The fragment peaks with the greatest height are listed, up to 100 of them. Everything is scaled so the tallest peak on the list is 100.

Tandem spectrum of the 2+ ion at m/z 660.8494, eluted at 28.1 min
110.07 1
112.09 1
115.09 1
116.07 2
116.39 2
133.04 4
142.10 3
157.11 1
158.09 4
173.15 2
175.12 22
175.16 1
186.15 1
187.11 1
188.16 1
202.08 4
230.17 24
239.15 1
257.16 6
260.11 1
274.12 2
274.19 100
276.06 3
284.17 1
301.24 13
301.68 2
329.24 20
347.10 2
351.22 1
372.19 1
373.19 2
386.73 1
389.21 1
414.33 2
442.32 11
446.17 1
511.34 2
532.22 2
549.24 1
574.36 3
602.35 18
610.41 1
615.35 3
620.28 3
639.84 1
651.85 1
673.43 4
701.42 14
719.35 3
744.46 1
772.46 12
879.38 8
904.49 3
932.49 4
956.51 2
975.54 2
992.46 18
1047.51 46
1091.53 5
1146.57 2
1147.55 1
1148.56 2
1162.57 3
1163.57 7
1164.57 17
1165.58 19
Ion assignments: 175.12 y(1)+, 274.19 y(2)+, 389.21 y(3)+, 549.24 y(4)+, 620.28 y(5)+, 719.35 y(6)+, 879.38 y(7)+, 992.46 y(8)+, 329.24 b(1)+, 442.32 b(2)+, 602.35 b(3)+, 701.42 b(4)+, 772.46 b(5)+, 932.49 b(6)+, 1047.51 b(7)+, 157.11 y(1)-H2O+, 158.09 y(1)-NH3+, 257.16 y(2)-NH3+, 372.19 y(3)-NH3+, 532.22 y(4)-NH3+, 301.24 a(1)+, 414.33 a(2)+, 574.36 a(3)+, 673.43 a(4)+, 744.46 a(5)+, 904.49 a(6)+, 651.85 precursor-H2O++, 260.11 int. C(+57.02)V, 274.12 int. LC(+57.02), 276.06 int. C(+57.02)D, 347.10 int. AC(+57.02)D, 373.19 int. LC(+57.02)V, 446.17 int. VAC(+57.02)D, 112.09 imm(R-NH3), 133.04 imm(C(cam)), 230.17 whole tag
Candidates:
* (+229.16)-VLC(+57.02)VAC(+57.02)DVR: 99%
Modifications: a TMT 6/10/11-plex tag on the N-terminus, carbamidomethylation on C3 and carbamidomethylation on C6 | Elemental formula: C52[13C]4H98N15[15N]O16S2 | Calculated mass: 1319.6893 Da | Share of listed intensity explained: 79% | Backbone bonds with an ion: 8 of 8

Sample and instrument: Sample: Chryseobacterium sp. P567. The sample: strain: WX1; material: cells; time: 24 h; medium: doxycycline degradation medium. The peptides come from proteins digested with trypsin. The spectra come from Orbitrap Exploris 480, and fragmentation was by HCD.